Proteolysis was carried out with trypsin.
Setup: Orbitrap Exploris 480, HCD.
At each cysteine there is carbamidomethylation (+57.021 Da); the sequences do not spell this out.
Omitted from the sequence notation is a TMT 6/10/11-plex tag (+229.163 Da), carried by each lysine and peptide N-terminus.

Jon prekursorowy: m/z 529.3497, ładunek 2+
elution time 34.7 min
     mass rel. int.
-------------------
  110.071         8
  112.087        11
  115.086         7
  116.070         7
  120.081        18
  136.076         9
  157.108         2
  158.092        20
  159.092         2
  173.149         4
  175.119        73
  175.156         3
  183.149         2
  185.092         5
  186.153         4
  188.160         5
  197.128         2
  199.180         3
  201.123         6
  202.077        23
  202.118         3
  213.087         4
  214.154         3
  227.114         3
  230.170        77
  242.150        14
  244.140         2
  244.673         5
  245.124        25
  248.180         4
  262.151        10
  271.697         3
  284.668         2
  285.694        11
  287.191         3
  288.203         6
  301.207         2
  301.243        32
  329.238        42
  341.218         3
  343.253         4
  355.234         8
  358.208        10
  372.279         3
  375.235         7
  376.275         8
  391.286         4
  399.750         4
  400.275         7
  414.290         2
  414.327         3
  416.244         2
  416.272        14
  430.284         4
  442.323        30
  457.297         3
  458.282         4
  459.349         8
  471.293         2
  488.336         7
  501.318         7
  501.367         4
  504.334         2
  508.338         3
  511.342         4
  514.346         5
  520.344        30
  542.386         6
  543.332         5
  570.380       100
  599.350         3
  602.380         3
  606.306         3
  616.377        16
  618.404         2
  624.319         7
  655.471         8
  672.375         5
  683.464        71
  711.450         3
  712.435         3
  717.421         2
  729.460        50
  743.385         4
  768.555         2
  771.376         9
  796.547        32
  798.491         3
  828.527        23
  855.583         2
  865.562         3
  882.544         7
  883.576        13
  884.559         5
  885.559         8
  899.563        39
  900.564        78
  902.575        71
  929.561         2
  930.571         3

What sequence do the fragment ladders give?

Taking the precursor at m/z 529.3497 with its charge of 2+, we get a neutral mass of 1056.685 Da.

y ladder from the C-terminus, baseline water + proton = 19.018:
y1 175.119: +156.101 = R
y2 262.151: +87.032 = S
y3 375.235: +113.084 = L/I
y5 616.377: +241.142 = maybe L/I + Q; order not shown
y6 729.460: +113.083 = L/I
MH+ minus the last y ion: 328.23 = V with the terminal +229.16

b ladder (N-terminus first), start = proton (1.007):
b1 329.238: +328.231 = V with the terminal +229.16
b2 442.323: +113.085 = L/I
b3 570.380: +128.057 = Q
b4 683.464: +113.084 = L/I
b5 796.547: +113.083 = L/I
b6 883.576: +87.029 = S
Beyond the last b ion, up to the whole peptide (MH+, less water): 156.11 = R

So the match is VLQILSR, and its mass works out to 1056.686 Da. The masses do not tell L from I, so that choice is not read from the ladders.

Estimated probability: 95%
Fragment ions: 112.087 = R-NH3 immonium, 157.108 = y1-H2O, 158.092 = y1-NH3, 175.119 = y1, 201.123 = internal-LS, 214.154 = internal-LQ-CO, 230.170 = whole tag, 242.150 = internal-LQ, 244.140 = y2-H2O, 245.124 = y2-NH3, 262.151 = y2, 301.243 = a1, 329.238 = b1, 355.234 = internal-LQI, 358.208 = y3-NH3, 375.235 = y3, 414.327 = a2, 442.323 = b2, 471.293 = y4-NH3, 520.344 = precursor-H2O^2, 542.386 = a3, 570.380 = b3, 599.350 = y5-NH3, 616.377 = y5, 655.471 = a4, 683.464 = b4, 711.450 = y6-H2O, 712.435 = y6-NH3, 729.460 = y6, 768.555 = a5, 796.547 = b5, 855.583 = a6, 865.562 = b6-H2O, 883.576 = b6